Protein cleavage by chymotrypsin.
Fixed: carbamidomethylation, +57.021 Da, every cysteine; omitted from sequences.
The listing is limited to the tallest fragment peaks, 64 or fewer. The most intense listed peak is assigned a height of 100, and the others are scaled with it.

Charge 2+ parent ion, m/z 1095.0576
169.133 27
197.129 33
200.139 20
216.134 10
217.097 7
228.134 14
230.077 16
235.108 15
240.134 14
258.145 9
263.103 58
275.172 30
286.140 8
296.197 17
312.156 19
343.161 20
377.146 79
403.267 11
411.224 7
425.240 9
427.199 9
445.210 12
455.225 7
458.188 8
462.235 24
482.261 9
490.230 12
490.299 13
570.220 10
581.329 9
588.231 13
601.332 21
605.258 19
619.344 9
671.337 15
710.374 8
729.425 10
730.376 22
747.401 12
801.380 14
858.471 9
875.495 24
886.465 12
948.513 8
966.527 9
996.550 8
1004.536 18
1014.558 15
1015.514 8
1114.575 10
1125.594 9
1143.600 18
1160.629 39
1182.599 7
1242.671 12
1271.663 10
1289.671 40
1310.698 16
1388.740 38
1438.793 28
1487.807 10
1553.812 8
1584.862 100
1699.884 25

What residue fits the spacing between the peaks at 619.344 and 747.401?
With a residue mass of 128.059, glutamine (Q) matches the gap of 128.057.

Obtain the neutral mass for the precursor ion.
2188.101 Da, i.e. (m/z − 1.00728) × 2.

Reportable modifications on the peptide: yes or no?
Negative.

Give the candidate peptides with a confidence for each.
FDNIDPVVEGVEKQESKKQ (prob. 0.99)

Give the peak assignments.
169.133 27 internal PV-28
197.129 33 internal PV
200.139 20 internal NI-28
216.134 10 internal SK
217.097 7 unassigned
228.134 14 internal NI
230.077 16 internal DN
235.108 15 a2
240.134 14 unassigned
258.145 9 y2-17
263.103 58 b2
275.172 30 y2
286.140 8 internal VEG
296.197 17 internal PVV
312.156 19 internal DPV
343.161 20 internal DNI
377.146 79 b3
403.267 11 y3
411.224 7 internal DPVV
425.240 9 internal IDPV
427.199 9 unassigned
445.210 12 unassigned
455.225 7 unassigned
458.188 8 internal DNID
462.235 24 a4
482.261 9 internal PVVEG
490.230 12 b4
490.299 13 y4
570.220 10 unassigned
581.329 9 internal PVVEGV
588.231 13 b5-17
601.332 21 y5-18
605.258 19 b5
619.344 9 y5
671.337 15 unassigned
710.374 8 unassigned
729.425 10 unassigned
730.376 22 y6-17
747.401 12 y6
801.380 14 b7
858.471 9 y7-17
875.495 24 y7
886.465 12 unassigned
948.513 8 unassigned
966.527 9 unassigned
996.550 8 unassigned
1004.536 18 y8
1014.558 15 unassigned
1015.514 8 unassigned
1114.575 10 unassigned
1125.594 9 unassigned
1143.600 18 y10-17
1160.629 39 y10
1182.599 7 unassigned
1242.671 12 unassigned
1271.663 10 y11-18
1289.671 40 y11
1310.698 16 unassigned
1388.740 38 y12
1438.793 28 unassigned
1487.807 10 y13
1553.812 8 unassigned
1584.862 100 y14
1699.884 25 y15

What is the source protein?
F-ATPase gamma subunit (CELE_Y69A2AR.18, Q95XJ0), residues 77 to 95.